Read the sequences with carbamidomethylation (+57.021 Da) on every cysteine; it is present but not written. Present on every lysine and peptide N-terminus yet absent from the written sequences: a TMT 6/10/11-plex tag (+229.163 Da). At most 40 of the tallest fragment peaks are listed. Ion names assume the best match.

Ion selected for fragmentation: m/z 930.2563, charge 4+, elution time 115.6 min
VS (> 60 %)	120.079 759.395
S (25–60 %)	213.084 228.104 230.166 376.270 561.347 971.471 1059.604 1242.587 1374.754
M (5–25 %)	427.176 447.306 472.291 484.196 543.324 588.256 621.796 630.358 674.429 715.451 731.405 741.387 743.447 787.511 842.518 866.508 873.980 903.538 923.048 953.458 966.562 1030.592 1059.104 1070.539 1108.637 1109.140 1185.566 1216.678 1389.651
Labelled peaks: 376.27 = y(1)+, 447.31 = y(2)+, 561.35 = y(3)+, 674.43 = y(4)+, 787.51 = y(5)+, 1374.75 = y(10)+, 866.51 = y(11)++, 923.05 = y(12)++, 966.56 = y(13)++, 1030.59 = y(15)++, 1059.10 = y(16)++, 1108.64 = y(17)++, 472.29 = b(2)+, 543.32 = b(3)+, 630.36 = b(4)+, 759.40 = b(5)+, 971.47 = b(7)+, 1070.54 = b(8)+, 1185.57 = b(9)+, 1242.59 = b(10)+, 1389.65 = b(11)+, 741.39 = b(5)-H2O+, 953.46 = b(7)-H2O+, 731.41 = a(5)+, 213.08 = int. PD, 427.18 = int. PDVD, 484.20 = int. PDVDG, 588.26 = int. PEFVD, 120.08 = Imm-F, 230.17 = cleaved tag, 1109.14 = y(17)++ isotope
Peptide call: ELASQ[Deamidated]PDVDGFLVGGASLKPEFVDIINAK
Confidence in the match: 99%
Molecular formula: C161[13C]12H276N35[15N]3O51; Calculated mass: 3717.0485 Da; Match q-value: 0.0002

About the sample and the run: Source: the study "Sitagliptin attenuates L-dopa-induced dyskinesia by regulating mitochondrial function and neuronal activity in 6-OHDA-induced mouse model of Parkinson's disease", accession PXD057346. This sample is of Mus musculus origin. Sample conditions: run type: fraction series; material: striatum; mixed conditions: vehicle + L-dopa and sitagliptin + L-dopa; fraction: fraction 07. Proteins were digested with trypsin. Fragment spectra were generated by HCD and measured on Orbitrap Exploris 240.